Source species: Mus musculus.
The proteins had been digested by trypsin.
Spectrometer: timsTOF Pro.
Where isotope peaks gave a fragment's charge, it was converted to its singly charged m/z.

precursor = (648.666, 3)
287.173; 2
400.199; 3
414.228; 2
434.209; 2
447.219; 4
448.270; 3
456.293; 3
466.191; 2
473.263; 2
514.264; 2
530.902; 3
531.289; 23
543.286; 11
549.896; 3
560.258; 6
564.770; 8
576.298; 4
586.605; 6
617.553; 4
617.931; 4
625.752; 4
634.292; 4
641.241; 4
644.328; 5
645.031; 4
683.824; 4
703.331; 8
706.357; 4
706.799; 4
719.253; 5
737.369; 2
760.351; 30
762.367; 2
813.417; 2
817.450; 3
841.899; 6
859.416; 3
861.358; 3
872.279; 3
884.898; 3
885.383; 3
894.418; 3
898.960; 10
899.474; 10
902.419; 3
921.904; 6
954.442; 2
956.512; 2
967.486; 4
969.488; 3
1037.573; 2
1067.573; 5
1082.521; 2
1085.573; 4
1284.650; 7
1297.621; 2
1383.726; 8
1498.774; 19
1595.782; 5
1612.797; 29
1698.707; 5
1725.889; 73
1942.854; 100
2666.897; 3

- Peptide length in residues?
  19 residues long.

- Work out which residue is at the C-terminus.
  Arginine (R).

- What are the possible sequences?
  FALDNVRPATVGGDPSTAR
Estimated confidence: confident, 99%

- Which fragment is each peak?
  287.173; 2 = unassigned
400.199; 3 = b7-NH3++
414.228; 2 = unassigned
434.209; 2 = unassigned
447.219; 4 = b4
448.270; 3 = unassigned
456.293; 3 = unassigned
466.191; 2 = unassigned
473.263; 2 = unassigned
514.264; 2 = y5-NH3
530.902; 3 = unassigned
531.289; 23 = y5
543.286; 11 = b10++
549.896; 3 = unassigned
560.258; 6 = unassigned
564.770; 8 = unassigned
576.298; 4 = unassigned
586.605; 6 = unassigned
617.553; 4 = unassigned
617.931; 4 = unassigned
625.752; 4 = unassigned
634.292; 4 = unassigned
641.241; 4 = unassigned
644.328; 5 = unassigned
645.031; 4 = unassigned
683.824; 4 = unassigned
703.331; 8 = y7
706.357; 4 = unassigned
706.799; 4 = unassigned
719.253; 5 = unassigned
737.369; 2 = unassigned
760.351; 30 = y8
762.367; 2 = unassigned
813.417; 2 = unassigned
817.450; 3 = unassigned
841.899; 6 = unassigned
859.416; 3 = y9
861.358; 3 = unassigned
872.279; 3 = unassigned
884.898; 3 = unassigned
885.383; 3 = unassigned
894.418; 3 = unassigned
898.960; 10 = y18++
899.474; 10 = unassigned
902.419; 3 = unassigned
921.904; 6 = unassigned
954.442; 2 = unassigned
956.512; 2 = unassigned
967.486; 4 = b9-NH3
969.488; 3 = unassigned
1037.573; 2 = unassigned
1067.573; 5 = b10-H2O
1082.521; 2 = unassigned
1085.573; 4 = b10
1284.650; 7 = y13
1297.621; 2 = unassigned
1383.726; 8 = y14
1498.774; 19 = unassigned
1595.782; 5 = y16-NH3
1612.797; 29 = y16
1698.707; 5 = unassigned
1725.889; 73 = y17
1942.854; 100 = unassigned
2666.897; 3 = unassigned

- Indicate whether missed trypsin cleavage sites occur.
  No site was missed.

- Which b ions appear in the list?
  b4 and b10.

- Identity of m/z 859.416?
  The ion observed at m/z 859.416 is y9. It represents the last 9 residues (VGGDPSTAR), charge 1+.